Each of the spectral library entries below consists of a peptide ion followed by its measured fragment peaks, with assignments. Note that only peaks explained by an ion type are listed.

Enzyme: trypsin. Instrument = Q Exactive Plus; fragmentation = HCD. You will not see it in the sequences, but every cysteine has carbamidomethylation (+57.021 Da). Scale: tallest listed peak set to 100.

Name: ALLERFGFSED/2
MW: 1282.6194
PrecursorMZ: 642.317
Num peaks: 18
102.055 30 Imm-E
112.087 6 Imm-R-17
120.080 68 Imm-F
134.044 19 y1
157.133 100 a2
185.128 52 b2
245.075 35 y2-18
298.211 7 b3
583.354 11 b5
787.444 12 b7
857.371 12 y7
906.516 16 a8
934.510 16 b8
986.412 23 y8
993.547 8 a9
1003.524 8 b9-18
1021.542 9 b9
1099.500 42 y9
Match confidence: almost certain

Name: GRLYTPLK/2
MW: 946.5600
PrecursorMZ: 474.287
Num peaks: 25
70.066 100 Imm-P
74.060 12 Imm-T
84.081 62 Imm-K-17
86.097 67 Imm-L/I
101.107 3 Imm-K
112.087 3 Imm-R-17
129.102 65 y1-18
130.086 55 y1-17
136.075 20 Imm-Y
147.112 70 y1
183.149 9 int. PL-28
197.103 6 b2-17
211.143 6 int. PL
214.129 4 b2
260.196 8 y2
296.164 6 b5(2+)
335.686 9 b6-18(2+)
344.691 13 b6(2+)
357.250 10 y3
490.279 8 b4
563.330 8 a5
573.314 18 b5-18
591.323 70 b5
773.464 33 a7
801.459 21 b7
Match confidence: highly likely

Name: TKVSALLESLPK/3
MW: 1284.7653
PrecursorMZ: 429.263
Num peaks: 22
101.108 4 Imm-K
102.055 15 Imm-E
129.102 53 y1-18
130.086 20 y1-17
147.112 29 y1
226.154 14 y2-18
230.149 7 b2
240.134 7 int. VSA-18
244.164 100 y2
258.143 5 int. VSA
312.154 6 int. LES-18
330.162 6 int. LES
357.250 6 y3
371.228 5 int. VSAL
444.279 20 y4
469.274 6 b5-18
487.284 19 b5
555.309 11 y5-18
573.320 33 y5
582.357 6 b6-18
600.368 27 b6
686.407 19 y6
Match confidence: almost certain

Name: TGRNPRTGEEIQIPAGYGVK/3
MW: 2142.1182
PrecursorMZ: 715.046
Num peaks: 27
169.096 11 int. PA
187.069 9 int. GE
226.118 14 int. PAG
242.148 10 int. IQ
246.180 17 y2
292.127 9 int. AGY
303.201 28 y3
446.200 8 int. PAGYG
485.246 13 b9(2+)
523.285 13 y5
541.255 13 b10-17(2+)
549.767 19 b10(2+)
606.304 12 b11(2+)
670.335 60 b12(2+)
691.376 53 y7
709.037 12 precursor-18(3+)
709.373 23 precursor-17(3+)
726.878 54 b13(2+)
804.452 10 y8
810.922 23 b15(2+)
839.433 66 b16(2+)
915.486 11 y9-17
920.962 20 b17(2+)
949.476 100 b18(2+)
999.013 23 b19(2+)
999.511 32 b19(2+)+i
1081.503 12 b10-17
Match confidence: almost certain